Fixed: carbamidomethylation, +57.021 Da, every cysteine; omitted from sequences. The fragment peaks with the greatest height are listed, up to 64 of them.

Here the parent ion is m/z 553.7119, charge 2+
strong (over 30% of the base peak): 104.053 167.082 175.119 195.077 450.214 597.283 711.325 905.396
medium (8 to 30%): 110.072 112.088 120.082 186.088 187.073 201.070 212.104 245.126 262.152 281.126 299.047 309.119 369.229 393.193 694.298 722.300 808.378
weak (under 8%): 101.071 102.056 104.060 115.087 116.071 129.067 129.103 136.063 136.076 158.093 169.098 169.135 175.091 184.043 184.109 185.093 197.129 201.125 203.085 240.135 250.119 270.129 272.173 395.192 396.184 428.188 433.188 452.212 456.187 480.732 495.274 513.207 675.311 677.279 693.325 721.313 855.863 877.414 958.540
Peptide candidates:
* MS[Phospho]PNFGMSR | 99%
Modifications: phosphorylation on S2; Formula: C42H68N13O16PS2; Mass error: +0.6 ppm; Intensity explained: 48%; From protein: KH domain-containing protein (NCU05266, Q7S859); Protein positions: 14-22; Precursor neutral mass: 1105.409 Da
Assigned peaks: imm M at 104.053, y6 at 711.325, y4 at 450.214, y5 at 597.283, y1 at 175.119, y6-NH3 at 694.298, y7 at 808.378, int(PN) at 212.104, b2-H3PO4 at 201.070, y2 at 262.152, y3 at 393.193, imm F at 120.082, b2 at 299.047, imm R-NH3 at 112.088, y2-NH3 at 245.126, y4-NH3 at 433.188, y1-NH3 at 158.093, int(PN-CO) at 184.109, y7-NH3²⁺ at 396.184

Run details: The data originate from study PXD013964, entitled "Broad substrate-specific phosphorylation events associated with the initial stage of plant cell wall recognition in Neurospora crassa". The sample derives from Neurospora crassa. The protease here was trypsin. Recorded on Q Exactive.